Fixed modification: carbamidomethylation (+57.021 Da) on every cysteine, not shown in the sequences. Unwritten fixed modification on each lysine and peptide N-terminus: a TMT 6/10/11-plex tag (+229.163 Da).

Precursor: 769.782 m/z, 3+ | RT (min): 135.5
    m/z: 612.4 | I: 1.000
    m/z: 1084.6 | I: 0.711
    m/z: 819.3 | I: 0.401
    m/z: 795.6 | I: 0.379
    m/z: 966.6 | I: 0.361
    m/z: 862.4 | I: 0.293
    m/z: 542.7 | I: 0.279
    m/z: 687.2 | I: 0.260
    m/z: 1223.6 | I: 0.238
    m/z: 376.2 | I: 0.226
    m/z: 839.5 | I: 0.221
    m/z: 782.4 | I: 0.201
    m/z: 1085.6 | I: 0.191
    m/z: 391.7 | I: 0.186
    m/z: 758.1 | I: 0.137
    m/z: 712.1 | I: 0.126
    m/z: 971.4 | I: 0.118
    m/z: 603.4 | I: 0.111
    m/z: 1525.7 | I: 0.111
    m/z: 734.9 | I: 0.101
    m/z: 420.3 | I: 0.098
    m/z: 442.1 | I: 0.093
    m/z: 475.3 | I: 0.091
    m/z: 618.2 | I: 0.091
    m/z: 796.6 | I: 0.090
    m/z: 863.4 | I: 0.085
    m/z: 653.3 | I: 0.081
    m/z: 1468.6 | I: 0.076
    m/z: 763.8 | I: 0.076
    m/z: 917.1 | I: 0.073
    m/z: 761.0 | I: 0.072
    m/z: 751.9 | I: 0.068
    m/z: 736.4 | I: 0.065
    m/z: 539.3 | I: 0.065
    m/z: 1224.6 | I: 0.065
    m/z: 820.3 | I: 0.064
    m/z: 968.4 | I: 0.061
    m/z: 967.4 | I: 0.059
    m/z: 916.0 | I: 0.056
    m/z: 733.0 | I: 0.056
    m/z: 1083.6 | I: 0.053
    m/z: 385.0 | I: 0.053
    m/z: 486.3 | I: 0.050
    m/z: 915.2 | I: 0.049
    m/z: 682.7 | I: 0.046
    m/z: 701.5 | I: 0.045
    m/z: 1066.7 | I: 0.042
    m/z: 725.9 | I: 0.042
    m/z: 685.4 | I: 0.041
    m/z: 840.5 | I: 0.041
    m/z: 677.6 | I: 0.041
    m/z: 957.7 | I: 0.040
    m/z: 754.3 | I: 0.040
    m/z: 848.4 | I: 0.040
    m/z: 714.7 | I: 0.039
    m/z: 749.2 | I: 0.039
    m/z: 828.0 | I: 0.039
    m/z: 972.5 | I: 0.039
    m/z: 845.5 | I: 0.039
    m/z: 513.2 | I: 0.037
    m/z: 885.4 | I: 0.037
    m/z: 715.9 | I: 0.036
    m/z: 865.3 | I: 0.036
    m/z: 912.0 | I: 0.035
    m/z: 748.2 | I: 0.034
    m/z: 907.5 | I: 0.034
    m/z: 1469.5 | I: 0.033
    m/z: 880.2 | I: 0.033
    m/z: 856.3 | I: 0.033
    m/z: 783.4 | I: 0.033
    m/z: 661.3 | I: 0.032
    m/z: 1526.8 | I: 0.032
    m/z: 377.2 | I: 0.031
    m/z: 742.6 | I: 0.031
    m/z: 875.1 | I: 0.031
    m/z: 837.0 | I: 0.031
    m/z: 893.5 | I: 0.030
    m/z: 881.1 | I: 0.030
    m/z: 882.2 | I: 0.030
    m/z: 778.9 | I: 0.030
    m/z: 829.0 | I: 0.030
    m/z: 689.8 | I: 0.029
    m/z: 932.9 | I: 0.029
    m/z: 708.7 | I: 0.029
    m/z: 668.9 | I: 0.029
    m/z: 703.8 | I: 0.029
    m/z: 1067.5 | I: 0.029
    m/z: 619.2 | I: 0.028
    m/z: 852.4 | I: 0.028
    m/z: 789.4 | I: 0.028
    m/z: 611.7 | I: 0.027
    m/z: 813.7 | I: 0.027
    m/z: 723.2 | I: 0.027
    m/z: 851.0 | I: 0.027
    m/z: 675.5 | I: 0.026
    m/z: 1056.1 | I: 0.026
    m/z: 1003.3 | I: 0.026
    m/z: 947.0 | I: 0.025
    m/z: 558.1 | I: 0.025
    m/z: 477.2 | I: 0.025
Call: TLNIN(+0.98)GQIPTGEGPPLVK [probable, 85%]
Modifications: deamidation on N5
Theoretical neutral mass: 2306.3251 Da
Explained intensity: 55%
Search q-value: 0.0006
Protein match: Protein 4.1 (EPB41, P11171)
Precursor neutral mass: 2306.324 Da
Order not fixed by the main ion series: T1-I4, N5-G6, P9-E12, P15-L16
Annotation: 376.2 = y(1), 377.2 = y(1) 13C, 391.7 = y(5)^2+, 420.3 = y(6)^2+, 475.3 = y(2), 542.7 = b(8)^2+, 603.4 = y(10)-H2O^2+, 612.4 = y(10)^2+, 653.3 = b(4)-H2O, 668.9 = y(11)^2+, 685.4 = y(4), 733.0 = y(12)^2+, 734.9 = b(12)^2+, 782.4 = y(5), 783.4 = y(5) 13C, 819.3 = y(14)^2+, 839.5 = y(6), 840.5 = y(6) 13C, 966.6 = b(17)^2+, 971.4 = b(7), 972.5 = b(7) 13C, 1084.6 = b(8), 1085.6 = b(8) 13C, 1223.6 = y(10), 1224.6 = y(10) 13C, 1525.7 = b(13), 1526.8 = b(13) 13C

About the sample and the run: The sample under study is from Homo sapiens. Enzyme: trypsin. Data were collected with CID fragmentation on Orbitrap Fusion. MS2 resolution: low (0.5 m/z tolerance).